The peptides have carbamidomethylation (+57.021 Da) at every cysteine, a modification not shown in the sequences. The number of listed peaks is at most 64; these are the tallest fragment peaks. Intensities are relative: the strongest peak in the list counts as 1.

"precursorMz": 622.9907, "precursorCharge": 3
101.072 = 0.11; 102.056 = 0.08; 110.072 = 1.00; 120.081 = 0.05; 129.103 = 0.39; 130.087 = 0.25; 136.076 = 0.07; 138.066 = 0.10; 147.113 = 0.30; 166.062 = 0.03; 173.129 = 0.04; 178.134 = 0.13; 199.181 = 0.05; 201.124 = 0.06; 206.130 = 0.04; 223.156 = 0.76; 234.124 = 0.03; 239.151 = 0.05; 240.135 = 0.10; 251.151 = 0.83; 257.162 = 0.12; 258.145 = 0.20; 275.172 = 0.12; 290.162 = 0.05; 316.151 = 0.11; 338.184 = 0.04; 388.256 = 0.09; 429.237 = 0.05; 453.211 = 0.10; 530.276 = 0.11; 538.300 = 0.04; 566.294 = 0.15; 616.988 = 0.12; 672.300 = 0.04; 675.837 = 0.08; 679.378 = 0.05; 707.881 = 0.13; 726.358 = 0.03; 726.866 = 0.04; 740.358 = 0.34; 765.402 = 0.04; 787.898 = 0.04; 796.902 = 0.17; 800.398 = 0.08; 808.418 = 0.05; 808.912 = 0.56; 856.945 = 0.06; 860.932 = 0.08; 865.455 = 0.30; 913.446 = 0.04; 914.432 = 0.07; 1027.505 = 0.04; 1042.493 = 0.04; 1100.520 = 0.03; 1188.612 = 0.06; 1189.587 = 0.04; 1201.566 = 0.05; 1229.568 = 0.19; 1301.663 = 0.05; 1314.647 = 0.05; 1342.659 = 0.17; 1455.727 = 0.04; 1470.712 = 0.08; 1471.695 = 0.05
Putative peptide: HLSDIIEEREQELQK
P(correct): 99%
Modifications: none | Calculated monoisotopic mass: 1865.9483 Da | Precursor error: +1.1 ppm | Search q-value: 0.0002 | Neutral mass: 1865.950 Da | Order not shown by the fragments: E8-Q11
Explained peaks:
m/z 101.072: immonium Q
m/z 102.056: immonium E
m/z 110.072: immonium H
m/z 129.103: y1-18
m/z 130.087: y1-17
m/z 147.113: y1
m/z 173.129: LS-28 internal
m/z 201.124: LS internal
m/z 223.156: a2
m/z 251.151: b2
m/z 257.162: y2-18
m/z 258.145: y2-17
m/z 275.172: y2
m/z 316.151: LSD internal
m/z 338.184: b3
m/z 388.256: y3
m/z 429.237: LSDI internal
m/z 453.211: b4
m/z 530.276: y8^2
m/z 538.300: a5
m/z 566.294: b5
m/z 616.988: precursor-18^3
m/z 675.837: b11^2
m/z 679.378: b6
m/z 707.881: y11^2
m/z 740.358: b12^2
m/z 765.402: y12^2
m/z 787.898: b13-18^2
m/z 796.902: b13^2
m/z 800.398: y13-17^2
m/z 808.418: b7
m/z 808.912: y13^2
m/z 856.945: y14-17^2
m/z 860.932: b14^2
m/z 865.455: y14^2
m/z 1301.663: y10

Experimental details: Digestion enzyme: trypsin. Data were collected on Q Exactive Plus.